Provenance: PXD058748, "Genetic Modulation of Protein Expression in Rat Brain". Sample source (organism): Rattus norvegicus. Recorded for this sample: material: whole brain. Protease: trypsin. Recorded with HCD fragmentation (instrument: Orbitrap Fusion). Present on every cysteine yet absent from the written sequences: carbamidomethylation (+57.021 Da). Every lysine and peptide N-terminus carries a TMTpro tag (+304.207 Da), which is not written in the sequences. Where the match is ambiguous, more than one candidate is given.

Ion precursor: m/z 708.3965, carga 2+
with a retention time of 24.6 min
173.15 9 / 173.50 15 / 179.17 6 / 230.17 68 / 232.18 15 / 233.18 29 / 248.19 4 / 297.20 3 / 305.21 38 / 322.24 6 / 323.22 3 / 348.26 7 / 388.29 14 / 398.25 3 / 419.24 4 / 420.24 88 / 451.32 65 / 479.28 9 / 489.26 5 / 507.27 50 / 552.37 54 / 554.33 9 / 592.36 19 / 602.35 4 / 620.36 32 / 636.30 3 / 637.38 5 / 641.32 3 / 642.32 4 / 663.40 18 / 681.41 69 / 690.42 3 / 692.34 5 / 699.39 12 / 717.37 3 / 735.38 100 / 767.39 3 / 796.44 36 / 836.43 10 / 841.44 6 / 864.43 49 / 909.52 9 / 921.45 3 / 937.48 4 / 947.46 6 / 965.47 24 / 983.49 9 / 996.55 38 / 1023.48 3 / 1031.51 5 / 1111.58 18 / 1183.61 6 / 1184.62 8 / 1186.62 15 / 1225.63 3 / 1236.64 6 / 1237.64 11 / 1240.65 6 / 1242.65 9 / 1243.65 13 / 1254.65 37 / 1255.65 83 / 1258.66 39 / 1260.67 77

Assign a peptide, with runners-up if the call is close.
1) DSIDETK: 0.99

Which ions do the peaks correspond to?
305.21 -> tag ion, 420.24 -> b1, 451.32 -> y1, 479.28 -> a2, 489.26 -> b2-H2O, 507.27 -> b2, 552.37 -> y2, 592.36 -> a3, 602.35 -> b3-H2O, 620.36 -> b3, 663.40 -> y3-H2O, 681.41 -> y3, 699.39 -> prec-H2O²⁺, 717.37 -> b4-H2O, 735.38 -> b4, 796.44 -> y4, 836.43 -> a5, 864.43 -> b5, 909.52 -> y5, 937.48 -> a6, 947.46 -> b6-H2O, 965.47 -> b6, 996.55 -> y6

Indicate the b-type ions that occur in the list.
b1, b2, b3, b4, b5 and b6.

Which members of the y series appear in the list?
y1, y2, y3, y4, y5 and y6.

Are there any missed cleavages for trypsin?
No site was missed.

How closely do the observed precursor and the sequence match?
That is an error of -1.1 ppm, since the calculated m/z is 708.3973.